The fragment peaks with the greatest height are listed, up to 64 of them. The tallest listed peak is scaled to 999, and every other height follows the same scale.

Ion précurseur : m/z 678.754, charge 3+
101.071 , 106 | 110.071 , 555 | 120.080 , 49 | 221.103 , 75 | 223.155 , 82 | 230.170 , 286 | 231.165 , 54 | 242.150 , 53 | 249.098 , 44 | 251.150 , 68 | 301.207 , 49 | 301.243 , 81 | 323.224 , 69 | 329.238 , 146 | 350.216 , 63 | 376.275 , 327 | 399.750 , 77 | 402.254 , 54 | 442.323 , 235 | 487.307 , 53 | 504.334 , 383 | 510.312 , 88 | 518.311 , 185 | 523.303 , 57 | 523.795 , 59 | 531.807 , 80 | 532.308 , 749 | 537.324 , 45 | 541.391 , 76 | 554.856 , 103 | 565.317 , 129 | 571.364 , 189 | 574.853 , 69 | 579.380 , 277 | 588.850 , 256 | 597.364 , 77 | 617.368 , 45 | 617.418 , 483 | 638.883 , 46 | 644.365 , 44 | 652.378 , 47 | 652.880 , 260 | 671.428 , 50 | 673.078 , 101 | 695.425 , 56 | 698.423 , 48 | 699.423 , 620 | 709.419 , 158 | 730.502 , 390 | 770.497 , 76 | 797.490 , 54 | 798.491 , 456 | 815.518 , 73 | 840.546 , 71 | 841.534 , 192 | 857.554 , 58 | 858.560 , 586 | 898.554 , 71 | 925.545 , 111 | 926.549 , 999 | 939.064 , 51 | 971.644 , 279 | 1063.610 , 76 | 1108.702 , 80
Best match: [TMT6plex]-VLEQVQHIQLLQK[TMT6plex]
Conf.: 99%
Modified residues: a TMT 6/10/11-plex tag on the N-terminus and a TMT 6/10/11-plex tag on K13
Formula: C87[13C]8H162N22[15N]2O24
Calculated mass: 2033.2403 Da
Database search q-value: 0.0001
Protein: Fibrinogen alpha chain (FGA, A0ABI7Z0H7)
Position in protein: 145-157
Peak labels: imm(Q) 101.07; imm(H) 110.07; internal HI-CO 223.16; tag ion 230.17; internal IQ 242.15; internal HI 251.15; a(1) 301.24; b(1) 329.24; y(1) 376.28; b(2) 442.32; y(2)-NH3 487.31; y(2) 504.33; b(7)-H2O 2+ 523.30; b(7)-NH3 2+ 523.80; b(7) 2+ 532.31; y(7) 2+ 554.86; b(3) 571.36; b(8) 2+ 588.85; y(3) 617.42; b(9)-NH3 2+ 644.37; b(9) 2+ 652.88; a(4) 671.43; precursor-NH3 3+ 673.08; b(4) 699.42; b(10) 2+ 709.42; y(4) 730.50; a(5) 770.50; b(5) 798.49; y(5)-NH3 841.53; y(5) 858.56; a(6) 898.55; b(6) 926.55; y(6) 971.64; b(7) 1063.61; y(7) 1108.70

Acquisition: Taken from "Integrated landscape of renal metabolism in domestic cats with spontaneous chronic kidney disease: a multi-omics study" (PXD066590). The biological material was derived from Felis catus. Sample details: material: kidney medulla. Digested with trypsin. These spectra were measured on Orbitrap Fusion Lumos.